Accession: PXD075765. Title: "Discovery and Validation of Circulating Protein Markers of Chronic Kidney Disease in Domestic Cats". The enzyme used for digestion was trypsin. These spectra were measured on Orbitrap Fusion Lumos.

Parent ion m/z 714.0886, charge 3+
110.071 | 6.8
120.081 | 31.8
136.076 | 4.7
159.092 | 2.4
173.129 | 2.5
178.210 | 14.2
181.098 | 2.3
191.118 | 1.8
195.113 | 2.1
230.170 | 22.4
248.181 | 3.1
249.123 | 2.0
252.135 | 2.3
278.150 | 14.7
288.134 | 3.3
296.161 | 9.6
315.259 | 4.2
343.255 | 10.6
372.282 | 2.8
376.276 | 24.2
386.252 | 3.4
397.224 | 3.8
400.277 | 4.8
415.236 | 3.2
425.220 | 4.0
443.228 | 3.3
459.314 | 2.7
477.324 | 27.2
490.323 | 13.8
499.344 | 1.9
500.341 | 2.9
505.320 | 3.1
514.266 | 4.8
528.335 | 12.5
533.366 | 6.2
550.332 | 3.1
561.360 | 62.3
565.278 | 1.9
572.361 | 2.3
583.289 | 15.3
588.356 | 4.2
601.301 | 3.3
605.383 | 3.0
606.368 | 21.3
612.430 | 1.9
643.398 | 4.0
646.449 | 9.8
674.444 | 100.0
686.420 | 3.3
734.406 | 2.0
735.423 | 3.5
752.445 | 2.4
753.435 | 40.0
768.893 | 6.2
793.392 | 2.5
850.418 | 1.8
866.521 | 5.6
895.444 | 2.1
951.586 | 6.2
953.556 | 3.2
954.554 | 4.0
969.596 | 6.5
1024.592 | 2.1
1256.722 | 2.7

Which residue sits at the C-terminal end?
K, that is, lysine.

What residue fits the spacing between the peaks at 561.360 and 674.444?
The separation is 113.084, consistent with leucine or isoleucine (L/I) at residue mass 113.084.

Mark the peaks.
376.276 -> y1, 477.324 -> y2, 606.368 -> y3, 753.435 -> y4, 866.521 -> y5, 953.556 -> y6, 1024.592 -> y7, 343.255 -> b1, 490.323 -> b2, 561.360 -> b3, 674.444 -> b4, 969.596 -> b7, 459.314 -> y2-H2O, 588.356 -> y3-H2O, 735.423 -> y4-H2O, 951.586 -> b7-H2O, 1256.722 -> b10-H2O, 315.259 -> a1, 533.366 -> a3, 646.449 -> a4, 195.113 -> internal PP, 249.123 -> internal TF, 278.150 -> internal PPT-H2O, 296.161 -> internal PPT, 443.228 -> internal PPTF, 514.266 -> internal PPTFA, 601.301 -> internal PPTFAS, 120.081 -> Imm-F, 230.170 -> intact tag

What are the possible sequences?
[TMT6plex]-IFAIPPTFASIFQ[Deamidated]TK[TMT6plex]
Probability correct: 99%
Other possibilities: none found

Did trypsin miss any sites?
Zero missed sites.

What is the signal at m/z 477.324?
For m/z 477.324, the assignment is y2: the last 2 residues (TK), charge 1+.